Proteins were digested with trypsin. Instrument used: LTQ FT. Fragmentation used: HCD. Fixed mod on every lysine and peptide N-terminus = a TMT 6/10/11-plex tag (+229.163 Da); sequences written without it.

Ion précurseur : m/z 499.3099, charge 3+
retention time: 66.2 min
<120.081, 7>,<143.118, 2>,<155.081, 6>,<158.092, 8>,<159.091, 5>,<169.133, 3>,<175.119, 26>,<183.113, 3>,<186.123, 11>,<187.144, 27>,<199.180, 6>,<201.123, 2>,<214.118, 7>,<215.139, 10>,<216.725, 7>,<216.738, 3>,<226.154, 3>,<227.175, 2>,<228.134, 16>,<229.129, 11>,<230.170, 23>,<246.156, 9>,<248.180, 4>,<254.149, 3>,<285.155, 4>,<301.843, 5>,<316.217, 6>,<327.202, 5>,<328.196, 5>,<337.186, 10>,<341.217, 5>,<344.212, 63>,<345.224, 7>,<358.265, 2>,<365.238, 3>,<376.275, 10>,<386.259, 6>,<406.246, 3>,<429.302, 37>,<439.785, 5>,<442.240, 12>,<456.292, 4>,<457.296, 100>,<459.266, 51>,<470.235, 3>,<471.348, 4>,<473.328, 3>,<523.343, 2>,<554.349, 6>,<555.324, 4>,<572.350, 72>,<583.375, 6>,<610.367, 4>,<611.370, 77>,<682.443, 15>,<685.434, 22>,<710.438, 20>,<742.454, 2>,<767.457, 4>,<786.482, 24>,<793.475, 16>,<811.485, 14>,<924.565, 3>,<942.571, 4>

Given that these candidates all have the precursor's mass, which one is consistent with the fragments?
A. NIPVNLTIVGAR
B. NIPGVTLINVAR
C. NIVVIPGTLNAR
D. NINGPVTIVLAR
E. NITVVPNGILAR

Best fit: B
Matched fragment ions of the b and y series: 8 for A, 15 for B, 4 for C, 5 for D and 4 for E.

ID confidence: 99%
Peaks accounted for: 175.12 [y1], 246.16 [y2], 345.22 [y3], 459.27 [y4], 572.35 [y5], 685.43 [y6], 786.48 [y7], 942.57 [y9], 344.21 [b1], 457.30 [b2], 554.35 [b3], 611.37 [b4], 710.44 [b5], 811.49 [b6], 924.57 [b7], 158.09 [y1-NH3], 229.13 [y2-NH3], 328.20 [y3-NH3], 442.24 [y4-NH3], 555.32 [y5-NH3], 793.48 [b6-H2O], 316.22 [a1], 429.30 [a2], 583.38 [a4], 682.44 [a5], 155.08 [int. PG], 183.11 [int. VT-H2O], 186.12 [int. NV-CO], 187.14 [int. TL-CO], 199.18 [int. LI-CO], 201.12 [int. VT], 214.12 [int. NV], 215.14 [int. TL], 227.18 [int. LI], 228.13 [int. IN], 254.15 [int. PGV], 285.16 [int. NVA], 327.20 [int. INV], 341.22 [int. LIN], 230.17 [tag ion]